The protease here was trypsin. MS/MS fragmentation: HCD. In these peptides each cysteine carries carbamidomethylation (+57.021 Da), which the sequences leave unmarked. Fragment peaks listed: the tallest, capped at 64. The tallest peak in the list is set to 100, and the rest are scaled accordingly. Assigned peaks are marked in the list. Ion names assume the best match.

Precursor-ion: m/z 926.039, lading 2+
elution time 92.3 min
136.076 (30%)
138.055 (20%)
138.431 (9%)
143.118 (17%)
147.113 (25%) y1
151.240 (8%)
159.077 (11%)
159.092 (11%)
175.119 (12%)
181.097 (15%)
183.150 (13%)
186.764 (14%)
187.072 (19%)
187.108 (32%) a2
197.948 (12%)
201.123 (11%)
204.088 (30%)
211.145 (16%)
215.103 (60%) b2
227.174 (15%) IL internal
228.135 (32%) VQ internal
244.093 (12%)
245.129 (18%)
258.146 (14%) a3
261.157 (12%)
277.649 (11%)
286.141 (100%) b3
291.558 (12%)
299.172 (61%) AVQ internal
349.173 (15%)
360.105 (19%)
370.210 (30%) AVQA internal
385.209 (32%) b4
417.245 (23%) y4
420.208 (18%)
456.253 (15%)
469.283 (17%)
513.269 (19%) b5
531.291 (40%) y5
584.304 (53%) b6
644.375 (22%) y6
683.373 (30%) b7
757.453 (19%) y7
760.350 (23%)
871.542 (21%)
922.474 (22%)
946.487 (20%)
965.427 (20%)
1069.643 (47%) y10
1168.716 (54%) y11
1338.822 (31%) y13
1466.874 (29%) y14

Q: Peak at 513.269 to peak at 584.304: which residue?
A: A gap of 71.035 fits alanine (A), residue mass 71.037.

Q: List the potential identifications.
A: DVAVQAVVAQILLNAAQK
Est. probability: 99%
Alternative assignments: none

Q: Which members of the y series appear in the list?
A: y1, y4, y5, y6, y7, y10, y11, y13 and y14.

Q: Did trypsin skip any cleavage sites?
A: It has none.

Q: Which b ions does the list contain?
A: b2, b3, b4, b5, b6 and b7.

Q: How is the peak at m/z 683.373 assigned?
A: m/z 683.373, ion b7, the first 7 residues (DVAVQAV), charge 1+.